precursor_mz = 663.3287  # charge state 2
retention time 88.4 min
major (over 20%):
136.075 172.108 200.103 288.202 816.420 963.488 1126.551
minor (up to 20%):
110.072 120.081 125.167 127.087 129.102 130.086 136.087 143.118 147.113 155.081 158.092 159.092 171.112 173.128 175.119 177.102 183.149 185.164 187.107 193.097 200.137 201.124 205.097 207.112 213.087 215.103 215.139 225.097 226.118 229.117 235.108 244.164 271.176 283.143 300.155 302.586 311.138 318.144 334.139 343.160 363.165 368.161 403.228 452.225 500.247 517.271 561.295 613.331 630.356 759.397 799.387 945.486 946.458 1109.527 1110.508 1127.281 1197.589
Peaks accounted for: 120.081 -> imm. F, 136.075 -> imm. Y, 158.092 -> y1-NH3, 172.108 -> a2, 175.119 -> y1, 177.102 -> internal FG-CO, 200.103 -> b2, 201.124 -> internal DL-CO, 205.097 -> internal FG, 207.112 -> internal AY-CO, 229.117 -> internal DL, 235.108 -> internal AY, 271.176 -> y2-NH3, 283.143 -> internal YF-CO, 288.202 -> y2, 300.155 -> internal GEL, 311.138 -> internal YF, 334.139 -> internal FGE, 343.160 -> internal LND, 363.165 -> b3, 368.161 -> internal YFG, 403.228 -> y3, 500.247 -> y4-NH3, 517.271 -> y4, 613.331 -> y5-NH3, 630.356 -> y5, 759.397 -> y6, 799.387 -> y7-NH3, 816.420 -> y7, 946.458 -> y8-NH3, 963.488 -> y8, 1109.527 -> y9-NH3, 1126.551 -> y9, 1197.589 -> y10
Best match: [Carbamidomethyl]-AAYFGELNDLR
Confidence: highly likely
Chemical formula: C59H88N16O19 | Monoisotopic mass: 1324.6412 Da | Precursor mass error: +1.3 ppm | Intensity explained: 89% | Bonds covered: 10 of 10 | Protein's organism: Tenebrio molitor | Residues the ladder does not order: none

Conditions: Taxon: Tenebrio molitor. Recorded for this sample: material: ovary; time: 1 days post-eclosion. Digestion: trypsin. Fragment spectra were generated by HCD and measured on Q Exactive HF.